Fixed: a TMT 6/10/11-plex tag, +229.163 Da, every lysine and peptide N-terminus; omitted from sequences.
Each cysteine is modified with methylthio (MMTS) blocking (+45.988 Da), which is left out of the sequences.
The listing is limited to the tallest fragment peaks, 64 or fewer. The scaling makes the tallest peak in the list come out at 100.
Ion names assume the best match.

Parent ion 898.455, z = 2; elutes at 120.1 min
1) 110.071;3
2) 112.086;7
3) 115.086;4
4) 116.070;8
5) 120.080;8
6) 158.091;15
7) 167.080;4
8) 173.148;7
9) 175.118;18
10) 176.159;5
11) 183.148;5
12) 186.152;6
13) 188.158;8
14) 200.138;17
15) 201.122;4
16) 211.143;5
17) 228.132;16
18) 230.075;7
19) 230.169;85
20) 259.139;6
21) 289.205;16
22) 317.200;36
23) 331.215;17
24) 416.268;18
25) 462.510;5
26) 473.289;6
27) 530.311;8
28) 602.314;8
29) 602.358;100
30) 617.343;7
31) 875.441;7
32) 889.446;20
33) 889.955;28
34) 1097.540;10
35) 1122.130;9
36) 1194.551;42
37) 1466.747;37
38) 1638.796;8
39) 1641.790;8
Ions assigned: 112.086 -> imm(R-NH3); 120.080 -> imm(F); 158.091 -> y1-NH3; 175.118 -> y1; 200.138 -> int. NL-CO; 201.122 -> int. VT; 228.132 -> int. NL; 230.075 -> int. DN; 230.169 -> whole tag; 259.139 -> y2-NH3; 289.205 -> a1; 317.200 -> b1; 416.268 -> b2; 473.289 -> b3; 530.311 -> b4; 602.358 -> y5; 617.343 -> b5; 875.441 -> b9; 889.446 -> prec-H2O^2; 889.955 -> prec-H2O^2 iso1; 1194.551 -> b12
Suggested sequence: SVGGSGGGSFGDNLVTR
Estimated confidence: 99%
Mods: only the fixed ones
Matched intensity: 75%
Bond coverage: 8 of 16
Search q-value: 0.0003
Observed mass: 1794.895 Da
Order not fixed by the main ion series: G6-S9, F10-D12, N13-T16

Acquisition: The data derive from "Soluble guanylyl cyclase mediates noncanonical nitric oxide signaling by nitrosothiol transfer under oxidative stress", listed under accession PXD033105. Species listed for the study: Mus musculus and Rattus norvegicus. The proteins were cleaved with trypsin. The data come from Q Exactive HF.